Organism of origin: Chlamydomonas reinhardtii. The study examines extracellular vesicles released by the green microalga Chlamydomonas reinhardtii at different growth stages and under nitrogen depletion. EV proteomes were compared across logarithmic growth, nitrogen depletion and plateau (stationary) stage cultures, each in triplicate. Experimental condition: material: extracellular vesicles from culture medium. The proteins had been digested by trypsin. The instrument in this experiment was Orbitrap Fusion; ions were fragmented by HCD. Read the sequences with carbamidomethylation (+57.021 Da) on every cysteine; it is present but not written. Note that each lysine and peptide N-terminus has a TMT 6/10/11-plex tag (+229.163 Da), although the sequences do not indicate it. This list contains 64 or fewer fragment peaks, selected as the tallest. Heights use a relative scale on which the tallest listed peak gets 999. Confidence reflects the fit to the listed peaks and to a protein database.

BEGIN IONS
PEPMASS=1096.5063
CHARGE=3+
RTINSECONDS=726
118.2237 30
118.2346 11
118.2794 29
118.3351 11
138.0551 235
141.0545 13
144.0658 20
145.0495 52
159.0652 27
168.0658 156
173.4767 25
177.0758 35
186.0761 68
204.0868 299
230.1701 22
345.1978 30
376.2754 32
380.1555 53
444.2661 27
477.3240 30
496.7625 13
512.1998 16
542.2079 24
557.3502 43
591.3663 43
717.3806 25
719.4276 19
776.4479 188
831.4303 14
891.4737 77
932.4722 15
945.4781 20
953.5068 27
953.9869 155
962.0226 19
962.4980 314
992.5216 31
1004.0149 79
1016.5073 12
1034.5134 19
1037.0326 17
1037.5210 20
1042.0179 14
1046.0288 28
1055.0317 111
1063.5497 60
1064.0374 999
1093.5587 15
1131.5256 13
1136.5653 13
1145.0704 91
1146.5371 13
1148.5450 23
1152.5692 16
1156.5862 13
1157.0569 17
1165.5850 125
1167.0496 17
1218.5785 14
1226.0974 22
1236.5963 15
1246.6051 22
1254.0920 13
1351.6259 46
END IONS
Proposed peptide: DVLCN[Glycan:HexNAc2Hex5Fuc1]TTNGQNTK isolated at M+2
Certainty: 0.90
Calculated monoisotopic mass: 3284.4741 Da | Explained intensity: 33% | Cleavages seen: 11 of 12 | Neutral mass: 3286.497 Da (M+2 peak)
Peak labels: 376.2754 y_1 | 477.3240 y_2 | 591.3663 y_3 | 719.4276 y_4 | 776.4479 y_5 | 345.1978 b_1 | 444.2661 b_2 | 557.3502 b_3 | 717.3806 b_4 | 831.4303 b_5 | 932.4722 b_6 | 138.0551 HexNAc fragment | 144.0658 HexNAc fragment | 168.0658 HexNAc-2H2O | 186.0761 HexNAc-H2O | 204.0868 HexNAc | 512.1998 HexHexNAcFuc | 1063.5497 Y1++ | 1136.5653 Y1+Fuc++ | 230.1701 cleaved tag